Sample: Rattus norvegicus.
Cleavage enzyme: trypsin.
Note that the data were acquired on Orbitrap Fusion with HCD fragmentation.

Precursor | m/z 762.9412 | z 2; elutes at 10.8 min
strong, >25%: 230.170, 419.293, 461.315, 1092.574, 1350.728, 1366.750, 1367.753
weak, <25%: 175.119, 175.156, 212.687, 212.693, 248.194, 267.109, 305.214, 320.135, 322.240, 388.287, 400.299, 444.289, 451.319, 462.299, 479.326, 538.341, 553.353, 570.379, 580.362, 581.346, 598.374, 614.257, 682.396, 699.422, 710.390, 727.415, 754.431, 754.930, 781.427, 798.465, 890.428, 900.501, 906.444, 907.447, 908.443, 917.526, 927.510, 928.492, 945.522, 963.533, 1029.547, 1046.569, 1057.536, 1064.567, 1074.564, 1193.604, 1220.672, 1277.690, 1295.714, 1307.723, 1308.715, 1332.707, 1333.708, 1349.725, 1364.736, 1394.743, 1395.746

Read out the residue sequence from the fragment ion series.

The 2+ precursor at m/z 762.9412 corresponds to a neutral mass of 1523.868 Da.

y series, read from the C-terminus, starting from water plus a proton (19.018):
y1 451.319: +432.301 = K(+304.21)
y2 580.362: +129.043 = E
y(n) 927.510: +347.148 = an open gap
y(n) 1064.567: +137.057 = H
What remains between the final y ion and the whole peptide (MH+)? 460.31 = R with the terminal +304.21

b ladder as read from the N-terminus, with a proton (1.007) as the base:
b1 461.315: +460.308 = R with the terminal +304.21
b2 598.374: +137.059 = H
b3 727.415: +129.041 = E
b5 945.522: +218.107 = a gap, perhaps A + F
b6 1074.564: +129.042 = E
End of the b ladder to MH+ - H2O: 432.30 = K(+304.21)

Combined: (tmtpro)-RHE[218.107]EK(tmtpro). These steps give only the mass of each gap.

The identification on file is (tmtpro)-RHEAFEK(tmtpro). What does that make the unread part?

AF accounts for the 218.107 gap (calc. 218.106).
Its calculated mass is 1523.871 Da, and the precursor gives 1523.868.

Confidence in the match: secure, 98%
What each peak is: tag ion at 305.214; y1 at 451.319; b1 at 461.315; a2 at 570.379; y2 at 580.362; b2-NH3 at 581.346; b2 at 598.374; a3 at 699.422; b3-NH3 at 710.390; b3 at 727.415; prec-NH3++ at 754.431; prec-NH3++ M+1 at 754.930; b4-NH3 at 781.427; a5 at 917.526; y5 at 927.510; b5-NH3 at 928.492; b5 at 945.522; a6 at 1046.569; b6-NH3 at 1057.536; y6 at 1064.567; b6 at 1074.564